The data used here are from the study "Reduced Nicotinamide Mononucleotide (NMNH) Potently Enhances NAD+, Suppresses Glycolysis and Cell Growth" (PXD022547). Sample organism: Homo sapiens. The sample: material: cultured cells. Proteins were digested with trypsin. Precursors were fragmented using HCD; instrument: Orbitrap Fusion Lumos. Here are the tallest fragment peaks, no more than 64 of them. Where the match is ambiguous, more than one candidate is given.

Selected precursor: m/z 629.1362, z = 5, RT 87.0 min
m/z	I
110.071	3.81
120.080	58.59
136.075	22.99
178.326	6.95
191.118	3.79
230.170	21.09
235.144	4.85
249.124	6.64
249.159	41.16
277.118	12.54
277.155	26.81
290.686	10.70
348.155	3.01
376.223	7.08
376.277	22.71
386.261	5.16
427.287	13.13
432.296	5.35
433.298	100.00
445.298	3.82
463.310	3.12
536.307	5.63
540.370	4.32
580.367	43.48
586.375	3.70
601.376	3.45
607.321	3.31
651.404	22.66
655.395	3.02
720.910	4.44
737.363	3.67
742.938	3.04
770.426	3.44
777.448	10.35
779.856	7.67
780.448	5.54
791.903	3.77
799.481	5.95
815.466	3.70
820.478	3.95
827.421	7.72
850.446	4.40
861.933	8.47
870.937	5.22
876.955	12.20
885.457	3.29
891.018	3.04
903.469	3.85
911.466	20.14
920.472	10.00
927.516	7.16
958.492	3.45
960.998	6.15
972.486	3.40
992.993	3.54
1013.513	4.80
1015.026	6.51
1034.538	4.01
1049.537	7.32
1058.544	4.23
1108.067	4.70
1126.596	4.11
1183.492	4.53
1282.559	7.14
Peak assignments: 376.277 -> y1, 433.298 -> y2, 580.367 -> y3, 290.686 -> y3 2+, 651.404 -> y4, 780.448 -> y5, 927.516 -> y6, 277.155 -> b2, 376.223 -> b3, 770.426 -> b7, 1013.513 -> b9, 1126.596 -> b10, 607.321 -> b11 2+, 779.856 -> b14 2+, 1015.026 -> b16 2+, 1058.544 -> b17 2+, 1108.067 -> b18 2+, 1049.537 -> b17-H2O 2+, 249.159 -> a2, 249.124 -> internal FE-CO, 277.118 -> internal FE, 348.155 -> internal FEA, 427.287 -> internal K(tmt)S-H2O, 445.298 -> internal K(tmt)S, 586.375 -> internal DIK(tmt), 110.071 -> immonium H, 120.080 -> immonium F, 136.075 -> immonium Y, 230.170 -> intact tag
Top candidate: IYVASVHQDLSDDDIK(tmt)SVFEAFGK(tmt)
Est. probability: 0.99
Mods: a TMT 6/10/11-plex tag on K16 and a TMT 6/10/11-plex tag on K24
Molecular formula: C137[13C]8H223N31[15N]2O44
Matched intensity: 71%
Residues whose order the peaks leave open: I1-Y2, A4-H7, Q8-D9, I15-K16